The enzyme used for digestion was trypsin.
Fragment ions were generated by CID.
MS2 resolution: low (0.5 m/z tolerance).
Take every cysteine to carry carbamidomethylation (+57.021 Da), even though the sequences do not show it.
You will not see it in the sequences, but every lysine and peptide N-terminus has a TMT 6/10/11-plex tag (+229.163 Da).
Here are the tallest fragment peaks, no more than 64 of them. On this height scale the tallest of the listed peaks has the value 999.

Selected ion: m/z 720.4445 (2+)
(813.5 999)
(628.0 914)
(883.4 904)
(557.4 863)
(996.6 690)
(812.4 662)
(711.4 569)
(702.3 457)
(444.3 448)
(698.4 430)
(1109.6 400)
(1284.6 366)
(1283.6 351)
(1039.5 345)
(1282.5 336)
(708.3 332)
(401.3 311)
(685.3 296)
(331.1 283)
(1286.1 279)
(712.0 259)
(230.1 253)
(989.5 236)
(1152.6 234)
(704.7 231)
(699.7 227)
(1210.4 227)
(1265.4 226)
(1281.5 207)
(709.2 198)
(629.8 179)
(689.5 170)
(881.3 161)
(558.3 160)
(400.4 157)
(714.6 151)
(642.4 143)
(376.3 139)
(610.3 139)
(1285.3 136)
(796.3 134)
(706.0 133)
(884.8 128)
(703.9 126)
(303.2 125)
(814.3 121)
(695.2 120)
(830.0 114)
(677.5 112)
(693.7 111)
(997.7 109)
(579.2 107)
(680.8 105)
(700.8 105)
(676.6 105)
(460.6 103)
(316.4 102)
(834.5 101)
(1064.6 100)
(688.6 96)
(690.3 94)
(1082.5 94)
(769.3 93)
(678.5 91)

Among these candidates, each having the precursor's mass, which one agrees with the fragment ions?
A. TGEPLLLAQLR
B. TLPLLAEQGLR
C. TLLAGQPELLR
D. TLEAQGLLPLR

Option C. b and y ion matches: 4 for A, 6 for B, 14 for C and 7 for D.

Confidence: confident, 99%
Fragment ions: 303.2 -> a1+, 331.1 -> b1+, 401.3 -> y3+, 444.3 -> b2+, 557.4 -> b3+, 558.3 -> b3+ isotope, 610.3 -> b4-H2O+ or y5-NH3+, 685.3 -> b5+, 711.4 -> precursor-H2O++, 812.4 -> y7+, 813.5 -> b6+, 814.3 -> b6+ isotope, 883.4 -> y8+, 996.6 -> y9+, 997.7 -> y9+ isotope, 1039.5 -> b8+, 1109.6 -> y10+, 1152.6 -> b9+